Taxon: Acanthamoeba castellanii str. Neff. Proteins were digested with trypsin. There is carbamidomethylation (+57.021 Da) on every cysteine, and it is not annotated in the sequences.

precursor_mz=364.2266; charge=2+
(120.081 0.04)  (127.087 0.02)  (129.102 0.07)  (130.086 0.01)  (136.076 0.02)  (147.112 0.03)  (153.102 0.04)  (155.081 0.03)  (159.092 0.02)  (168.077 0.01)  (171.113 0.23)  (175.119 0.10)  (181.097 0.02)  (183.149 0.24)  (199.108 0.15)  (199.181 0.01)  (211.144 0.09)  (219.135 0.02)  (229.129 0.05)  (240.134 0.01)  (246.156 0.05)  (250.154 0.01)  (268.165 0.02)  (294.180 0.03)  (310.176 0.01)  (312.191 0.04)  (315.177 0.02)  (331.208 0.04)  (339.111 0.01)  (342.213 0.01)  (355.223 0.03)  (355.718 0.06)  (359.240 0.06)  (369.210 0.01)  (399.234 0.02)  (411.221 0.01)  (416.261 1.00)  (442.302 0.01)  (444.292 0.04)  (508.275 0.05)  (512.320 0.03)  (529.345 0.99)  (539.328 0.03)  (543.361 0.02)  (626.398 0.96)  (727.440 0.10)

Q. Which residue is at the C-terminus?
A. R (arginine).

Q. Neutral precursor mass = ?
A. 726.439 Da, which is the difference m/z − 1.00728 multiplied by 2.

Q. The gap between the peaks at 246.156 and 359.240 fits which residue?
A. Gap 113.084: leucine or isoleucine (L/I), residue mass 113.084.

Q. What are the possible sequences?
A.
* TPLGIAR - very high

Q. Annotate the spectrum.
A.
mz,ion
416.26,y4
529.35,y5
626.40,y6
183.15,internal PL-CO
171.11,a2
199.11,b2
175.12,y1
727.44,prec
211.14,internal PL
359.24,y3
246.16,y2
229.13,y2-NH3
312.19,b3
294.18,b3-H2O
355.22,prec-H2O 2+
512.32,y5-NH3
181.10,b2-H2O
399.23,y4-NH3
268.17,internal PLG
369.21,b4
342.21,y3-NH3

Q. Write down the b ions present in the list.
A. b2, b3 and b4.